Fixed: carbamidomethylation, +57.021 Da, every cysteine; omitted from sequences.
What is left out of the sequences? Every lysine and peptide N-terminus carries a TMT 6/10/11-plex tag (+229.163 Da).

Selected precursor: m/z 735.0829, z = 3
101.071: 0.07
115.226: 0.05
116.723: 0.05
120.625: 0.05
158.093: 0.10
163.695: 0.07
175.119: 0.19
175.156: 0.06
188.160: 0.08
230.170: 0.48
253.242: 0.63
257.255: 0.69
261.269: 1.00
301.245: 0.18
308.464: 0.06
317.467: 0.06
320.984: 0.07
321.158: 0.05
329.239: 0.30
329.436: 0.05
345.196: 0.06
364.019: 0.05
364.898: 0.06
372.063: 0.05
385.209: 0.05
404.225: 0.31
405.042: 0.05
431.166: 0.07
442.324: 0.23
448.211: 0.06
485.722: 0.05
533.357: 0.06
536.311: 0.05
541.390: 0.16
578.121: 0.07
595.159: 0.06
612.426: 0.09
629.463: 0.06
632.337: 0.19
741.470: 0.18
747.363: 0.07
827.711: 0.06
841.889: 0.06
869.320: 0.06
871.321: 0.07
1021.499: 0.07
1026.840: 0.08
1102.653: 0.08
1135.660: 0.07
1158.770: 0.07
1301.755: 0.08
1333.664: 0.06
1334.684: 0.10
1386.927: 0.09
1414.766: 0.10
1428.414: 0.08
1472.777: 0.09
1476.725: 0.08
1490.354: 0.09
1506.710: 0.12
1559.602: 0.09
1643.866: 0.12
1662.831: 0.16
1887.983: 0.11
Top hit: VLVAEQTEKDIDQTR
Probability correct: 0.99
PTMs: only the fixed ones
Elemental formula: C89[13C]8H165N23[15N]2O32
Calculated mass: 2202.2262 Da
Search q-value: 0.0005
Measured neutral mass: 2202.227 Da
Peak annotations:
- 101.071: imm Q
- 158.093: y_1-NH3
- 175.119: y_1
- 230.170: whole tag
- 301.245: a_1
- 329.239: b_1
- 404.225: y_3
- 442.324: b_2
- 541.390: b_3
- 612.426: b_4
- 632.337: y_5
- 741.470: b_5
- 747.363: y_6
- 1662.831: y_12

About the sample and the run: The sample was prepared from Mytilus galloprovincialis. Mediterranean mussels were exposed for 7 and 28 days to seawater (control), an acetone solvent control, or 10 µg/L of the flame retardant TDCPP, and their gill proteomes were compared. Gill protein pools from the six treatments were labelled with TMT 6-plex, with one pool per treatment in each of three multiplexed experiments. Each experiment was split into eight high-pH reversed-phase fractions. Conditions of this sample: run type: fraction series; material: gills; mixed conditions: control, solvent control (acetone) and TDCPP 10 µg/L at 7 and 28 days; extract: high pH reversed-phase peptide fraction; fraction: fraction 3. Cleavage enzyme: trypsin. Note that the instrument was LTQ Orbitrap Elite.